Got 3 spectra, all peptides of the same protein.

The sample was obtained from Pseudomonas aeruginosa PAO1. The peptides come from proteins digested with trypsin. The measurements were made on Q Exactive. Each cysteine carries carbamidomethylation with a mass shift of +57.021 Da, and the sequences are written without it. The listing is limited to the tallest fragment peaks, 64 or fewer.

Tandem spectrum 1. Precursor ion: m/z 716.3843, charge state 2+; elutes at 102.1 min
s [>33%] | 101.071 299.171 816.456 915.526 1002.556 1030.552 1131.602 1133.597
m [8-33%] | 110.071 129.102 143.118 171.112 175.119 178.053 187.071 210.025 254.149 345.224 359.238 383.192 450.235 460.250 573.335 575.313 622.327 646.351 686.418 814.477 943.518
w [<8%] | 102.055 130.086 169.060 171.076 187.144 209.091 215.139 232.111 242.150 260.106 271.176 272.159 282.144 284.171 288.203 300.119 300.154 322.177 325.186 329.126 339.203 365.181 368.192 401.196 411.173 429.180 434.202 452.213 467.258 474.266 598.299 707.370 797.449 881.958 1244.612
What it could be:
  GLQMSVVAATDAIR [99%]
Explained peaks: y8 (816.456); y10 (1002.556); y11 (1133.597); b3 (299.171); immonium Q (101.071); y9 (915.526); y6 (646.351); y1 (175.119); a2 (143.118); b2 (171.112); y3 (359.238); y5 (575.313); y12-H2O++ (622.327); b6-H2O (598.299); y4 (474.266); b3-NH3 (282.144); int(QM) (260.106); int(LQ) (242.150); int(QM-CO) (232.111); y2 (288.203); a3 (271.176)
Likely also present: EGITSEQLIDAVR/2 at m/z 715.88, with b2 (187.071); b3 (300.154); y3 (345.224); y4 (460.250); y5 (573.335); y6 (686.418); y7 (814.477); y8 (943.518); y9 (1030.552); y10 (1131.602)

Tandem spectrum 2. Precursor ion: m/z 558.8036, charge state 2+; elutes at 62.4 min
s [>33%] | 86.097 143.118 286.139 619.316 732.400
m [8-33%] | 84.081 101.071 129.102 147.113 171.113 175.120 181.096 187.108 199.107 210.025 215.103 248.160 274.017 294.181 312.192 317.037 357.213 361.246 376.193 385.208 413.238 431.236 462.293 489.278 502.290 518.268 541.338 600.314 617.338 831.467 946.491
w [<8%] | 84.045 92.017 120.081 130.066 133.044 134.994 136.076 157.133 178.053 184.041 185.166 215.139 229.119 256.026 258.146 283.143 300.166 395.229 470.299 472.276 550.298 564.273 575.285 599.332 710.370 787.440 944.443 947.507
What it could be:
  GIDVITSGQAR [99%]
Explained peaks: y6 (619.316); immonium L/I (86.097); y7 (732.400); b3 (286.139); a2 (143.118); y5 (518.268); b2 (171.113); b4 (385.208); y9 (946.491); a4 (357.213); y1 (175.120); int(DV-CO) (187.108); y8 (831.467); y4 (431.236); immonium Q (101.071); int(DV) (215.103); a3 (258.146); int(ID) (229.119); immonium Q-NH3 (84.045); int(IT) (215.139)

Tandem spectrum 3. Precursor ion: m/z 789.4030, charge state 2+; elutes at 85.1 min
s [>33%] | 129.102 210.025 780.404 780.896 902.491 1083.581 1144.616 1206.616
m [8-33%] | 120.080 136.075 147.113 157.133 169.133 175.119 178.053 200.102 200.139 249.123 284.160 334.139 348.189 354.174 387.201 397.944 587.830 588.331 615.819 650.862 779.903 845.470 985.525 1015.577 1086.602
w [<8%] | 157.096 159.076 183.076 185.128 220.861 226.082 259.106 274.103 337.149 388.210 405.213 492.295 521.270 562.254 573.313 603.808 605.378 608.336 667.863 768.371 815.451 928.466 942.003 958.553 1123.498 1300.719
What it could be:
  QDKPLEVCFINSK [99%]
Explained peaks: y1-H2O (129.102); y10 (1206.616); precursor-NH3++ (780.896); precursor-H2O++ (780.404); b10++ (615.819); y3 (348.189); immonium F (120.080); b3-H2O (354.174); y1 (147.113); b2-H2O (226.082); y11++ (667.863); y6 (768.371); y10++ (603.808); y5 (608.336)
Likely also present: EFGVELSEVKASGPK/2 at m/z 788.92, with b3 (334.139); b5 (562.254); y9 (902.491); y10 (1015.577); y11 (1144.616); y13 (1300.719)

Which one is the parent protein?
Beta-ketoacyl-[acyl-carrier-protein] synthase FabY (fabY, Q9HU15).

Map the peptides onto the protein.
GLQMSVVAATDAIR (186-199), GIDVITSGQAR (291-301), QDKPLEVCFINSK (521-533).

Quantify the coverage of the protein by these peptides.
In residues: 38 of 634, or 6%.